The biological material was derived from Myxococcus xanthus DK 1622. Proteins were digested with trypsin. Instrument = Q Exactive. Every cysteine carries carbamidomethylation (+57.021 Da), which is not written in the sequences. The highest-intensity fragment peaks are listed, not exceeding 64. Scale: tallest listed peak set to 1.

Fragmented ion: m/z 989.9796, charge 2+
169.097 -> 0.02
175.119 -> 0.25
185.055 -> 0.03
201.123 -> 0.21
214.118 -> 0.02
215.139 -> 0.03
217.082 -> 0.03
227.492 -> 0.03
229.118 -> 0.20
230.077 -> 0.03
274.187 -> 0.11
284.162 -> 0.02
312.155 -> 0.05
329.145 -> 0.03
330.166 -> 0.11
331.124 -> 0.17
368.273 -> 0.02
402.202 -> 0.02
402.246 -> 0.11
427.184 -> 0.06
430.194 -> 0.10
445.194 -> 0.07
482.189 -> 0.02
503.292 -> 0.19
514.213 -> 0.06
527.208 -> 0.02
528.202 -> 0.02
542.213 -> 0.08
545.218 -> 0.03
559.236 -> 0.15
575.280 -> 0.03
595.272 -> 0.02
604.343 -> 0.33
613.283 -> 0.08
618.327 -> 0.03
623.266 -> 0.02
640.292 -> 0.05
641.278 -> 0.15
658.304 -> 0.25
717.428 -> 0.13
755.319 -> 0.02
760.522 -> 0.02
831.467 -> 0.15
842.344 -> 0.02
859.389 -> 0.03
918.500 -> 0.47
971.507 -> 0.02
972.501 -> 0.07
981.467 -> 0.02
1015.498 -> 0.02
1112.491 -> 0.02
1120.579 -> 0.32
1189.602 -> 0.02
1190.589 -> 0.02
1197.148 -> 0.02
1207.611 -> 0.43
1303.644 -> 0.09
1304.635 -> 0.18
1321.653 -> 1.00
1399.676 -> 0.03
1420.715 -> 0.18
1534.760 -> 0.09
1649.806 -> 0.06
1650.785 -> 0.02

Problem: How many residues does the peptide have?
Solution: It has 18 residues.

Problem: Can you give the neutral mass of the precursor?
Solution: The neutral mass is 1977.945 Da, from (m/z − 1.00728) × 2.

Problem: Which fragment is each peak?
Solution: 175.119 = y1 +R, 274.187 = y2 +V, 402.246 = y3 +Q, 503.292 = y4 +T, 604.343 = y5 +T, 717.428 = y6 +L, 831.467 = y7 +N, 918.500 = y8 +S, 1120.579 = y10 +MA, 1207.611 = y11 +S, 1321.653 = y12 +N, 1420.715 = y13 +V, 1534.760 = y14 +N, 1649.806 = y15 +D, 229.118 = b2 +DL, 330.166 = b3 +T, 445.194 = b4 +D, 559.236 = b5 +N, 658.304 = b6 +V, 859.389 = b8 +NS, 972.501 = y9-NH3, 1189.602 = y11-H2O, 1190.589 = y11-NH3, 1303.644 = y12-H2O, 1304.635 = y12-NH3, 312.155 = b3-H2O, 427.184 = b4-H2O, 542.213 = b5-NH3, 640.292 = b6-H2O, 641.278 = b6-NH3, 755.319 = b7-NH3, 842.344 = b8-NH3, 201.123 = a2, 981.467 = precursor-NH3++, 214.118 = int NV, 215.139 = int LT, 217.082 = int TD, 230.077 = int DN, 329.145 = int DNV, 331.124 = int TDN, 430.194 = int TDNV

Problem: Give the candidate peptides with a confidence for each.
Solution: DLTDNVNSMASNLTTQVR (near certain)